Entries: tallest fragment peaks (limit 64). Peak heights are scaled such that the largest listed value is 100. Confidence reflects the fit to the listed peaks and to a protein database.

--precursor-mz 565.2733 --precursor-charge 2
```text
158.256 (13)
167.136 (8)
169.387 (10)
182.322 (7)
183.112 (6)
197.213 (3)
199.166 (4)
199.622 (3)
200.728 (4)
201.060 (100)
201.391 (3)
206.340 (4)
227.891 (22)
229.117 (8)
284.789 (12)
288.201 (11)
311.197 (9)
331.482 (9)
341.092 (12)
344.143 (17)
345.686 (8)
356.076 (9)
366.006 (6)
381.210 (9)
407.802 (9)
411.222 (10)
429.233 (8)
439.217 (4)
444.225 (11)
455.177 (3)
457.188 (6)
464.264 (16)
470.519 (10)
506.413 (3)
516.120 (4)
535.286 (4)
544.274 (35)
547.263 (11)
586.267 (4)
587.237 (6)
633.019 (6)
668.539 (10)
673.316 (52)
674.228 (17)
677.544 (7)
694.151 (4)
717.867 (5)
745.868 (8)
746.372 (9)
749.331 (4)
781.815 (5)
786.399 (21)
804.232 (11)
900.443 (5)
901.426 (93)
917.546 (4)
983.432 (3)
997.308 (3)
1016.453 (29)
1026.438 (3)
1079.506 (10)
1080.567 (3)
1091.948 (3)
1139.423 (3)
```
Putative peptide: IDN[+0.9840]LEYYAK
Match confidence: 99%
Error: -1.6 ppm
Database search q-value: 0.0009
Precursor neutral mass: 1128.532 Da
Peak labels: 229.117 b(2); 344.143 b(3); 381.210 y(3); 439.217 b(4)-H2O; 544.274 y(4); 586.267 b(5); 673.316 y(5); 749.331 b(6); 786.399 y(6); 901.426 y(7); 983.432 b(8); 1016.453 y(8)

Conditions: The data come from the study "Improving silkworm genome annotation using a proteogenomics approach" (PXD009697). Organism(s): Bombyx mori. The digestion used trypsin. Source instrument: LTQ Orbitrap.